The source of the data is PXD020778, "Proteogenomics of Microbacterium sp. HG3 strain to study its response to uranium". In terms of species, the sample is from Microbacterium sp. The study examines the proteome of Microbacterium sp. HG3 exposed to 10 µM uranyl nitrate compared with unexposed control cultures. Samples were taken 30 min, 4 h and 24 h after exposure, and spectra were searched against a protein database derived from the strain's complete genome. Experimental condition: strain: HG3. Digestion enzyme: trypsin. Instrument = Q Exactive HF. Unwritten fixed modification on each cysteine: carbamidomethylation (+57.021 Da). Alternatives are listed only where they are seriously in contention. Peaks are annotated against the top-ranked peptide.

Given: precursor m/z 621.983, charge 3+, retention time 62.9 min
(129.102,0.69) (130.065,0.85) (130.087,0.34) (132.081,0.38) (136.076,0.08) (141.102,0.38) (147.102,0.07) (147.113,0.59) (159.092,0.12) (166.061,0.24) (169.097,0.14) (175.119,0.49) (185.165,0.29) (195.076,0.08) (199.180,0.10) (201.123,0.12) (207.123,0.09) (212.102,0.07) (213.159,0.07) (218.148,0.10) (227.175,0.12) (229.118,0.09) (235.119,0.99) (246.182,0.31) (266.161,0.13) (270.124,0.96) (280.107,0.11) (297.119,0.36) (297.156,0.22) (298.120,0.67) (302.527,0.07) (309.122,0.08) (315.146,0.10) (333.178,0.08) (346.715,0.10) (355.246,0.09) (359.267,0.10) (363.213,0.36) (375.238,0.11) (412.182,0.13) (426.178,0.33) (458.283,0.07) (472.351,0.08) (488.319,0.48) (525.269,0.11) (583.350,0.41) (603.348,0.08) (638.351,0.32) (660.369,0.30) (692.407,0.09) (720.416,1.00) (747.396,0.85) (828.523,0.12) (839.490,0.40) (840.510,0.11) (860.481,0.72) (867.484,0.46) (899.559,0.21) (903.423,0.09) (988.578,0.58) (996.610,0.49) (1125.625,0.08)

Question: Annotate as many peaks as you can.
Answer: y1 (175.119), y3 (375.238), y4 (488.319), y5 (603.348), y6 (660.369), y7 (747.396), y8 (860.481), y9 (988.578), y10 (1125.625), b2 (298.120), b3 (426.178), b2-H2O (280.107), a2 (270.124), internal-PHK (363.213), imm. W (159.092)

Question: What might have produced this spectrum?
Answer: (-17.03)-QWQTDPHKLSGDIISR
Est. probability: 99%
Other possibilities: none

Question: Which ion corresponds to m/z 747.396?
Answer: What appears at m/z 747.396 is y7, namely the last 7 residues (SGDIISR), charge 1+.

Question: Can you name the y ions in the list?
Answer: y1, y3, y4, y5, y6, y7, y8, y9 and y10.